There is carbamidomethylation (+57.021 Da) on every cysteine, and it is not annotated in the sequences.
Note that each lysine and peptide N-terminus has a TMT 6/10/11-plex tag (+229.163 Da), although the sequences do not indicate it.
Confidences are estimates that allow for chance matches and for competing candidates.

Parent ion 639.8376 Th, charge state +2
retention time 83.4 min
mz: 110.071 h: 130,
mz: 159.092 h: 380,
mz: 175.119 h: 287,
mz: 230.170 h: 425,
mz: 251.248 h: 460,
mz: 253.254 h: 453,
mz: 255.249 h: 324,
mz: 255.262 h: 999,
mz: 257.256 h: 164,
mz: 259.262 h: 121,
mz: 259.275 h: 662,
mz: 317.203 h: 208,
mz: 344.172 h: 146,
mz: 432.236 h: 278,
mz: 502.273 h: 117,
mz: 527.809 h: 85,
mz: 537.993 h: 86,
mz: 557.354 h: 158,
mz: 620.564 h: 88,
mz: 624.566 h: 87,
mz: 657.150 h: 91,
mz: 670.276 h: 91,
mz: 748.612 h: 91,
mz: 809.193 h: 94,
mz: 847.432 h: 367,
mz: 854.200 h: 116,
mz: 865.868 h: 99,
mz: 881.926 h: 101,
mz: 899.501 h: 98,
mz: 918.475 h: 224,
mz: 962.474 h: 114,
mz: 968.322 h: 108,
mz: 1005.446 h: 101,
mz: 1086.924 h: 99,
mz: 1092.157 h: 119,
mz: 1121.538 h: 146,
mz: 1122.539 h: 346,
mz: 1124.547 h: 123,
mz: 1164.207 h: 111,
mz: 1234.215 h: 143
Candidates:
#1 SLSTNDAWR (almost certain)
Modifications: only the fixed ones
Molecular formula: C52[13C]4H88N15[15N]O18
Precursor mass error: +3.1 ppm
Observed mass: 1277.661 Da
Residues the ladder does not order: L2-D6
Fragment ions: 159.092 [immonium W] | 175.119 [y1] | 230.170 [whole tag] | 317.203 [b1] | 344.172 [y2-NH3] | 432.236 [y3] | 847.432 [b6] | 918.475 [b7] | 962.474 [y8]

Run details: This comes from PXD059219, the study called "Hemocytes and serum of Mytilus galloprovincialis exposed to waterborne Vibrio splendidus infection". Source species: Mytilus galloprovincialis. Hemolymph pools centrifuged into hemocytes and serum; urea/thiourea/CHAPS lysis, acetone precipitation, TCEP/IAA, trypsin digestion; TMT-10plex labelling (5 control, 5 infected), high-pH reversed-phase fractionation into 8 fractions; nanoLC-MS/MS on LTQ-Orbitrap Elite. For digestion, trypsin was used. Run on LTQ Orbitrap Elite.